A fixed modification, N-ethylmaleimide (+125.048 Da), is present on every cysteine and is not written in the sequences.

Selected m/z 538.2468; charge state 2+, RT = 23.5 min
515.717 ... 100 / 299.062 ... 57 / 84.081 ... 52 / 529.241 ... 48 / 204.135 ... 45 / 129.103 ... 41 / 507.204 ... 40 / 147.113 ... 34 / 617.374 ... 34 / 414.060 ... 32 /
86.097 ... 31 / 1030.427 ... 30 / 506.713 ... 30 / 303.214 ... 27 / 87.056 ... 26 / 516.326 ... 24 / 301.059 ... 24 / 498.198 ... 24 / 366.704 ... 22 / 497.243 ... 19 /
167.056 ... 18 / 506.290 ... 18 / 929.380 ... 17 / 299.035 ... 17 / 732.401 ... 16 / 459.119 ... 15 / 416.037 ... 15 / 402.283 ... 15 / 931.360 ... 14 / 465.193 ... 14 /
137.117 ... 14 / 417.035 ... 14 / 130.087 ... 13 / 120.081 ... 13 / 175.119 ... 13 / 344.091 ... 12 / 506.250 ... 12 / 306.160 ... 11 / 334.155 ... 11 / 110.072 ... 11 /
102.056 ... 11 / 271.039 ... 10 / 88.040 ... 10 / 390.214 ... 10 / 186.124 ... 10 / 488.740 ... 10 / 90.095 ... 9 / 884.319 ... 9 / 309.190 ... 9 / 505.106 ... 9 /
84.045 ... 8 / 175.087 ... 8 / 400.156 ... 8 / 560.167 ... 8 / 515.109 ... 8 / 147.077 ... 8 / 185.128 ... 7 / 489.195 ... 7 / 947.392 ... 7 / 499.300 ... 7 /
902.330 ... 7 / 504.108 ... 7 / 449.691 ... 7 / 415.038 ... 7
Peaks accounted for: {"147.113": "y1 +K", "303.214": "y2 +R", "402.283": "y3 +V", "516.326": "y4 +N", "617.374": "y5 +T", "309.190": "y5²⁺", "732.401": "y6 +D", "366.704": "y6²⁺", "344.091": "b2 +CD", "459.119": "b3 +D", "560.167": "b4 +T", "929.380": "b7 +NVR", "465.193": "b7²⁺", "129.103": "y1-H2O", "130.087": "y1-NH3", "499.300": "y4-NH3", "529.241": "parent-H2O²⁺", "84.081": "Imm-K-NH3", "87.056": "Imm-N", "88.040": "Imm-D"}
Potential peptides:
  CDDTNVRK - high, 99%
Chemical formula: C42H70N14O17S | Monoisotopic mass: 1074.4764 Da | Mass error: +2.5 ppm | Share of listed intensity explained: 36% | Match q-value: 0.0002 | Source protein: GTPase-GDP dissociation stimulator vimar (vimar, A1Z6S7) | Residues: 54-61 | Protein's organism: Drosophila melanogaster

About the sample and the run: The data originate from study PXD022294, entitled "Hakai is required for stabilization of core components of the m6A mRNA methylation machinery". The sample analysed here came from Drosophila melanogaster. Experimental condition: strain: S2R+; material: cells; silac mix: Hakai knockdown (heavy) vs lacZ control knockdown (light), forward. Proteins were subjected to digestion with trypsin. MS instrument: Q Exactive Plus | fragmentation: HCD.